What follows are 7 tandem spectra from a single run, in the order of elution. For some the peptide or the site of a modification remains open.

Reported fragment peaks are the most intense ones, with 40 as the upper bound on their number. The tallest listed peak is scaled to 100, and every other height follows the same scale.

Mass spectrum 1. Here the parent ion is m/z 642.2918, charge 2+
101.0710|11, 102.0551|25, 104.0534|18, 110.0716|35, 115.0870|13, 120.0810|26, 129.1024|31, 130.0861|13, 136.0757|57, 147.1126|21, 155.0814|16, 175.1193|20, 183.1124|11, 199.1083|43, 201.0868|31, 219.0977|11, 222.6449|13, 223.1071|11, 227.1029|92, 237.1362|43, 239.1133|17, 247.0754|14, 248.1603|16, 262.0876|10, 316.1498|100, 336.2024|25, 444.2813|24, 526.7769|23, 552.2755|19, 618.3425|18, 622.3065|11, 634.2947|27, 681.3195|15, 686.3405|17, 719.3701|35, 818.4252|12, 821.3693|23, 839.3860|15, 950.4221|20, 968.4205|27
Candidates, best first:
1) VHVSEEGTEPEA | almost certain
Chemical formula: C53H82N14O23 | Backbone bonds with an ion: 7 of 11 | Measured neutral mass: 1282.569 Da
Matched peaks: imm E (102.0551); imm H (110.0716); y2-H2O (201.0868); y2 (219.0977); b2 (237.1362); y3 (316.1498); b3 (336.2024); b5 (552.2755); b6 (681.3195); b8-H2O (821.3693); b8 (839.3860); b9-H2O (950.4221); b9 (968.4205)

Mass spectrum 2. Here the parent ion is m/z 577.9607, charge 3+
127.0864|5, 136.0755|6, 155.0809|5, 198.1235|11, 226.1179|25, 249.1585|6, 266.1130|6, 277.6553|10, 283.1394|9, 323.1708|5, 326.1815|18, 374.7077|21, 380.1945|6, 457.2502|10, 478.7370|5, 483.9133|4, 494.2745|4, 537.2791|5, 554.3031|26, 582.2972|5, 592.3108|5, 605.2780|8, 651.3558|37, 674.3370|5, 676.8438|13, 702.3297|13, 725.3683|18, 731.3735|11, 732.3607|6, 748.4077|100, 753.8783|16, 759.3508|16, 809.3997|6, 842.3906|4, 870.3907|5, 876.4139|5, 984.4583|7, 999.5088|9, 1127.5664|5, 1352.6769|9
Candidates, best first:
1) PQGPPQQGGHPPPPQGR | highly likely
Chemical formula: C75H114N26O22 | Backbone bonds with an ion: 9 of 16 | Measured neutral mass: 1730.860 Da
Matched peaks: internal GP-CO (127.0864); internal GP (155.0809); a2 (198.1235); b2 (226.1179); b3-NH3 (266.1130); y5^2 (277.6553); b3 (283.1394); internal PPQ (323.1708); y6^2 (326.1815); y7^2 (374.7077); b4 (380.1945); y4 (457.2502); y14^3 (483.9133); y5-NH3 (537.2791); y5 (554.3031); internal PQQGGH (605.2780); y6 (651.3558); y13^2 (676.8438); y14^2 (725.3683); y7 (748.4077); y15^2 (753.8783); y16-NH3^2 (809.3997); b10 (984.4583); y10 (999.5088); y11 (1127.5664); y13 (1352.6769)

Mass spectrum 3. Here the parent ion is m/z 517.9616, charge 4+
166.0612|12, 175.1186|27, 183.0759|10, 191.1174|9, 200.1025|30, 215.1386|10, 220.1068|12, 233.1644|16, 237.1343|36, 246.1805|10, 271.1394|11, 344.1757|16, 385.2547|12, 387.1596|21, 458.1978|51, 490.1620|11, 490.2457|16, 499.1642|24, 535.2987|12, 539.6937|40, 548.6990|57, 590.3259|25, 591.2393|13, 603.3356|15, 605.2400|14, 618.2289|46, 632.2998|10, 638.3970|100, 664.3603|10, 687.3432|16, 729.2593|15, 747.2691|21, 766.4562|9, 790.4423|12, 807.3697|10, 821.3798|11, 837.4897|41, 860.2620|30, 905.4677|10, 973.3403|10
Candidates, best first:
1) VHTEC[Carbamidomethyl]C[Carbamidomethyl]HGDLLEC[Carbamidomethyl]AD[Dehydrated]DR | about even
2) VHTEC[Carbamidomethyl]C[Carbamidomethyl]HGDLLEC[Carbamidomethyl]ADD[Dehydrated]R | about even
Measured neutral mass: 2067.817 Da
Matched peaks (first sequence): y1 (175.1186); b2 (237.1343); y3 (387.1596); y4 (458.1978); b9-H2O^2 (539.6937); b9^2 (548.6990); b10^2 (605.2400); y5 (618.2289); y6-H2O (729.2593); y6 (747.2691)

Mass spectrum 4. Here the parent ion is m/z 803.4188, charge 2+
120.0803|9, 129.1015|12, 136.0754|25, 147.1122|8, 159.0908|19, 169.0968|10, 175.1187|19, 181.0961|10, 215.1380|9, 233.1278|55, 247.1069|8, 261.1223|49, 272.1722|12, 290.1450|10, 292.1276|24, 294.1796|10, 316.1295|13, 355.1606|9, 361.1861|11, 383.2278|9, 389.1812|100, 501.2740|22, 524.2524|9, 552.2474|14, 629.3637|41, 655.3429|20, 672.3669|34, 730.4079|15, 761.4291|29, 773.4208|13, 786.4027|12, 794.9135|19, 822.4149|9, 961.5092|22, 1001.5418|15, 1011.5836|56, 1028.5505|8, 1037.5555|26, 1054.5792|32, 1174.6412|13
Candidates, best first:
1) PYQYPALTPEQK[Carbamyl]K | more likely than not
Measured neutral mass: 1604.823 Da
Matched peaks: y1-H2O (129.1015); imm Y (136.0754); y1 (147.1122); internal PA (169.0968); internal LT (215.1380); a2 (233.1278); b2 (261.1223); internal YQ (292.1276); internal PEQ (355.1606); a3 (361.1861); internal PALT (383.2278); b3 (389.1812); a4 (524.2524); b4 (552.2474); y5-NH3 (655.3429); y5 (672.3669); y6 (773.4208); precursor-NH3^2 (794.9135); y9-NH3 (1037.5555); y9 (1054.5792)

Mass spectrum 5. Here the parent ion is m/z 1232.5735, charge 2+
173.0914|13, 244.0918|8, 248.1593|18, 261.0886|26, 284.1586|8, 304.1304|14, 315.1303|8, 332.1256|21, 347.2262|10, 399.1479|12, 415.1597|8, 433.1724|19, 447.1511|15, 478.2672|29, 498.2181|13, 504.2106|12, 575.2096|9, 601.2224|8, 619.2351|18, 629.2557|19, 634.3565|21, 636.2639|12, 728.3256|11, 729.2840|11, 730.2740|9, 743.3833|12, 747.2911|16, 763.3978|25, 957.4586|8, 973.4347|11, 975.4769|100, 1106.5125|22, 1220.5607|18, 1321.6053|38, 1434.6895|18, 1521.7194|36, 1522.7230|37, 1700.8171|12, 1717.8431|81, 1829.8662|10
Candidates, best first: no reliable match
Measured neutral mass: 2463.132 Da

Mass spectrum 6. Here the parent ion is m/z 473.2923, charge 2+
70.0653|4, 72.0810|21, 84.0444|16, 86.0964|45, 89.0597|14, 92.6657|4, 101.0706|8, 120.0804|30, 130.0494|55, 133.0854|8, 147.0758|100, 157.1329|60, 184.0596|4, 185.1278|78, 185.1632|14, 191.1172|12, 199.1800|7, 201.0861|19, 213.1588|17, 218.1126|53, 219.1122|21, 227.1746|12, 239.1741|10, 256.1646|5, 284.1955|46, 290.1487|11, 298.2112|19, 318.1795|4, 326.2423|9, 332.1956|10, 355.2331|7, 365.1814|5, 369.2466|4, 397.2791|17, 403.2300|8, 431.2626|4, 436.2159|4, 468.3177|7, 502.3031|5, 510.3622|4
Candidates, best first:
1) ALVLIAFAQ | almost certain
Chemical formula: C46H76N10O11 | Backbone bonds with an ion: 7 of 8 | Measured neutral mass: 944.570 Da
Matched peaks: imm V (72.0810); imm Q-NH3 (84.0444); imm L/I (86.0964); imm Q (101.0706); imm F (120.0804); y1-NH3 (130.0494); y1 (147.0758); a2 (157.1329); b2 (185.1278); internal LV-CO (185.1632); internal AF-CO (191.1172); internal LI-CO (199.1800); y2-NH3 (201.0861); internal LV (213.1588); y2 (218.1126); internal AF (219.1122); internal LI (227.1746); b3 (284.1955); internal AFA (290.1487); internal LIA (298.2112); internal LVL (326.2423); internal IAF (332.1956); y3 (365.1814); b4 (397.2791); internal IAFA (403.2300); y4 (436.2159); b5 (510.3622)

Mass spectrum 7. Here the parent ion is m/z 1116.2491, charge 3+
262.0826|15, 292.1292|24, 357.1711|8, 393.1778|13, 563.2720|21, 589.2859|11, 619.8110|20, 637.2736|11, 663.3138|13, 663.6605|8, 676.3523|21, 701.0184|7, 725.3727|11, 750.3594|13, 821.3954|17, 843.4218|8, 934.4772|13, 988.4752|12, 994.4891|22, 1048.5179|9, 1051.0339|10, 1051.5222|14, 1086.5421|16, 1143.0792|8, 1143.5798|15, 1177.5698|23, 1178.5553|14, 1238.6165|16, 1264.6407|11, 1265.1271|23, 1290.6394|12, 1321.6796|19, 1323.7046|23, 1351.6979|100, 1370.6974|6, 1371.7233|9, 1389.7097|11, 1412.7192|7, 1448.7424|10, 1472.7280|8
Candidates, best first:
1) SGNTFRPEVHLLPPPSEELALNELVTLTC[Carbamidomethyl]L | highly likely
Chemical formula: C149H240N38O47S | Backbone bonds with an ion: 14 of 29 | Measured neutral mass: 3345.725 Da
Matched peaks: internal TC[Carbamidomethyl] (262.0826); y2 (292.1292); internal LNE (357.1711); y3 (393.1778); b10^2 (563.2720); y5-H2O (589.2859); b11^2 (619.8110); internal PPPSEE (637.2736); b6 (663.3138); b12^2 (676.3523); b9 (988.4752); b18^2 (994.4891); b19^2 (1051.0339); b20^2 (1086.5421); b21^2 (1143.0792); b21^2 isotope (1143.5798); b11 (1238.6165); b23^2 (1264.6407); a12 (1323.7046); b12 (1351.6979); b25^2 (1370.6974); b26-NH3^2 (1412.7192); b13 (1448.7424)

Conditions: The origin of the sample is Homo sapiens. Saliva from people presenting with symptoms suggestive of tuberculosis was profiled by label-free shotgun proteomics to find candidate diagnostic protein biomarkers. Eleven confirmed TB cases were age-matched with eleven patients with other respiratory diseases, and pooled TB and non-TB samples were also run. Salivary proteins methanol/chloroform precipitated, FASP trypsin digestion, C18 desalting; nanoLC C18 (60 min 6-40% acetonitrile gradient) on Q Exactive Orbitrap, top-10 data-dependent acquisition, positive mode. Experimental condition: material: saliva. The enzyme used for digestion was trypsin. Run on Q Exactive, fragmented with HCD.